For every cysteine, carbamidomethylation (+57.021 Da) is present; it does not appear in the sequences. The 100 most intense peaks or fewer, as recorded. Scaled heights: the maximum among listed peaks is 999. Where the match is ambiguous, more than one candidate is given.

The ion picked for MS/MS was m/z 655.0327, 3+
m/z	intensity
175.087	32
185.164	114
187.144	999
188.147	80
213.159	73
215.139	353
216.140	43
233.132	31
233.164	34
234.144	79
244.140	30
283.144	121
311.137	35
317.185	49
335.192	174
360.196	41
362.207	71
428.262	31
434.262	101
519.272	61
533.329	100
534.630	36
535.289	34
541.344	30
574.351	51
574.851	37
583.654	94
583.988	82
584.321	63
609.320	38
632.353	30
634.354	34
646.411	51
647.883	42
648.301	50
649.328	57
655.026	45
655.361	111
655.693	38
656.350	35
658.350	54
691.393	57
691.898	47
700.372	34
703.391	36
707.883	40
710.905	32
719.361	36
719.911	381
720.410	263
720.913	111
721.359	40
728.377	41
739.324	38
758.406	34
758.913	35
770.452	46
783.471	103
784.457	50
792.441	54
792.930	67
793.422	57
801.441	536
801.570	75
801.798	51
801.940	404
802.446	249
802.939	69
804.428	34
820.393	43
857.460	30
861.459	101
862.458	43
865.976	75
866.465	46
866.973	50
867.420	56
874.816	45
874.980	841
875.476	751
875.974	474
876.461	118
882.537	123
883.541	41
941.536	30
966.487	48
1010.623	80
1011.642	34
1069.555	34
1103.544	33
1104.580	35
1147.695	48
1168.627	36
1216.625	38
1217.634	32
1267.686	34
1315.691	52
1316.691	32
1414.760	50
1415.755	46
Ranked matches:
#1 TLFYGSFHKVHIVVTSK	0.99
Mods: none
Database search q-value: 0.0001
From protein: Collagen alpha-1(XII) chain (Col12a1, Q60847)
Position in protein: 2644-2660
Measured neutral mass: 1962.076 Da
Peak assignments:
m/z 185.16: internal IV-CO
m/z 187.14: a2
m/z 188.15: a2 isotope
m/z 213.16: internal IV
m/z 215.14: b2
m/z 216.14: b2 isotope
m/z 234.14: y2
m/z 283.14: internal FY-CO
m/z 311.14: internal FY
m/z 317.19: y3-H2O
m/z 335.19: y3
m/z 362.21: b3
m/z 434.26: y4
m/z 533.33: y5
m/z 534.63: y14+++
m/z 574.35: y10++
m/z 574.85: y10++ isotope
m/z 583.65: y15+++
m/z 583.99: y15+++ isotope
m/z 584.32: y15+++ 2nd isotope
m/z 646.41: y6
m/z 647.88: y11++
m/z 655.03: prec+++
m/z 691.39: y12++
m/z 691.90: y12++ isotope
m/z 710.91: y13-H2O++
m/z 719.91: y13++
m/z 720.41: y13++ isotope
m/z 720.91: y13++ 2nd isotope
m/z 783.47: y7
m/z 792.44: y14-H2O++
m/z 792.93: y14-NH3++
m/z 801.44: y14++
m/z 801.94: y14++ isotope
m/z 802.45: y14++ 2nd isotope
m/z 865.98: y15-H2O++
m/z 866.47: y15-NH3++
m/z 866.97: y15-NH3++ isotope
m/z 874.98: y15++
m/z 875.48: y15++ isotope
m/z 875.97: y15++ 2nd isotope
m/z 882.54: y8
m/z 883.54: y8 isotope
m/z 1010.62: y9
m/z 1147.70: y10

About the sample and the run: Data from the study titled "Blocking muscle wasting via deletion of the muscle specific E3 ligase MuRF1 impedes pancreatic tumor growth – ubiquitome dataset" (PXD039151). organism=Mus musculus. Sample details: material: tibialis anterior muscle (pooled); extract: diGly (K-ε-GG) ubiquitin remnant peptide enrichment. The proteins were cleaved with trypsin. Instrument and fragmentation method: Orbitrap Fusion Lumos, HCD.